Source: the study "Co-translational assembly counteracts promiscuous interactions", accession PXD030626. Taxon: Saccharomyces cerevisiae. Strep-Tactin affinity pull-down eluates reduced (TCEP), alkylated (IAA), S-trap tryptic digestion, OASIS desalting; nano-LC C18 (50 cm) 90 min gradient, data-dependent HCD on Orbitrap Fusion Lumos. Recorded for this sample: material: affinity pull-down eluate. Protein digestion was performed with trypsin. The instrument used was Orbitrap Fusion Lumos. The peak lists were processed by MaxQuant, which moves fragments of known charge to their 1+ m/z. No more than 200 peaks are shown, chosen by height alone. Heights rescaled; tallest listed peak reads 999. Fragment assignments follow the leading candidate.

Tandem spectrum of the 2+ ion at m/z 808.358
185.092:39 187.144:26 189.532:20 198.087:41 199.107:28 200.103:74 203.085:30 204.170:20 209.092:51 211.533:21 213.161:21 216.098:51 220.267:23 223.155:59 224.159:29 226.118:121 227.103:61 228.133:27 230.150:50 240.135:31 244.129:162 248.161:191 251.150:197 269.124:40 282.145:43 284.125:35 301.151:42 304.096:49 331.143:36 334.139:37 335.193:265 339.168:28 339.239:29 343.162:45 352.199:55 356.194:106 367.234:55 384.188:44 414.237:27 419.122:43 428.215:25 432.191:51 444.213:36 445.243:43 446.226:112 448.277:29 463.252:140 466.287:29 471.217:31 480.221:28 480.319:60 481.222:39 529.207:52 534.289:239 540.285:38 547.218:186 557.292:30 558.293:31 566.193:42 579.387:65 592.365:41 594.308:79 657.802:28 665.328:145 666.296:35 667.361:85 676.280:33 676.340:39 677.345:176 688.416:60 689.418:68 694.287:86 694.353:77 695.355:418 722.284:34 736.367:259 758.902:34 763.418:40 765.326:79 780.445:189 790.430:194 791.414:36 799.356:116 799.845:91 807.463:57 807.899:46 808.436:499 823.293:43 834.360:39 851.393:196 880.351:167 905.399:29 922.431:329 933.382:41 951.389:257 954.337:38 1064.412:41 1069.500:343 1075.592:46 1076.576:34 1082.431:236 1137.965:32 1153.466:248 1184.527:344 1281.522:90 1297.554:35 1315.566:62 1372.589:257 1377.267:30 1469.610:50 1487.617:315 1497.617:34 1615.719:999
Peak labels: 248.161 [y2 +TK], 335.193 [y3 +S], 463.252 [y4 +Q], 534.289 [y5 +A], 665.328 [y6 +M], 736.367 [y7 +A], 851.393 [y8 +D], 922.431 [y9 +A], 1069.500 [y10 +F], 1184.527 [y11 +D], 1315.566 [y12 +M], 1372.589 [y13 +G], 1487.617 [y14 +D], 244.129 [b2 +KD], 301.151 [b3 +G], 432.191 [b4 +M], 547.218 [b5 +D], 694.287 [b6 +F], 765.326 [b7 +A], 880.351 [b8 +D], 951.389 [b9 +A], 1082.431 [b10 +M], 1153.466 [b11 +A], 1281.522 [b12 +Q], 1469.610 [b14 +ST], 230.150 [y2-H2O], 445.243 [y4-H2O], 446.226 [y4-NH3], 834.360 [y8-NH3], 905.399 [y9-NH3], 1297.554 [y12-H2O], 226.118 [b2-H2O], 227.103 [b2-NH3], 284.125 [b3-NH3], 529.207 [b5-H2O], 676.280 [b6-H2O], 933.382 [b9-H2O], 1064.412 [b10-H2O], 666.296 [a6], 799.356 [p-H2O++], 799.845 [p-NH3++], 1615.719 [p], 198.087 [int QS-H2O], 200.103 [int AQ], 203.085 [int AM], 216.098 [int QS], 304.096 [int DGM], 331.143 [int MAQ], 334.139 [int DFA], 419.122 [int DGMD]
Candidates:
1) KDGMDFADAMAQSTK (0.99)
Modifications: none; Calculated monoisotopic mass: 1614.7018 Da; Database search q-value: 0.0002; Source protein: Adenylyl cyclase-associated protein (SRV2, P17555); Species: Saccharomyces cerevisiae